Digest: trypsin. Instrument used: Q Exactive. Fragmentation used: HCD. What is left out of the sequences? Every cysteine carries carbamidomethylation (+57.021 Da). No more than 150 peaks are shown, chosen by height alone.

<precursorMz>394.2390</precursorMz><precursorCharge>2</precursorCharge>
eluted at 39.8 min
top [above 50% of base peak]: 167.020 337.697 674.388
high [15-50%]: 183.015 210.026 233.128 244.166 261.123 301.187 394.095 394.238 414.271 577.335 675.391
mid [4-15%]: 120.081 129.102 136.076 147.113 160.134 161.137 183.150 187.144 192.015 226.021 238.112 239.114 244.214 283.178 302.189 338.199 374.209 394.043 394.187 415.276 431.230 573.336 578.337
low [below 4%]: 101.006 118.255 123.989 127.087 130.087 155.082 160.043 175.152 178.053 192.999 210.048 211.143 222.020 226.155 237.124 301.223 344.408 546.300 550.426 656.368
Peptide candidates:
#1 IPYIGPK, almost certain, 98%
Formula: C39H62N8O9
Matched intensity: 63%
Cleavages seen: 6 of 6
Neutral mass: 786.463 Da
Residues whose order the peaks leave open: none
Peak labels: 674.388 y6; 337.697 y6^2; 577.335 y5; 301.187 y3; 414.271 y4; 394.238 prec^2; 675.391 y6 13C; 233.128 internal PY-28; 261.123 internal PY; 244.166 y2; 338.199 y6^2 13C; 578.337 y5 13C; 129.102 y1-18; 431.230 internal PYIG; 147.113 y1; 374.209 b3; 136.076 Y immonium; 415.276 y4 13C; 183.150 a2; 283.178 y3-18; 302.189 y3 13C; 226.155 y2-18; 127.087 internal GP-28; 130.087 y1-17; 155.082 internal GP; 211.143 b2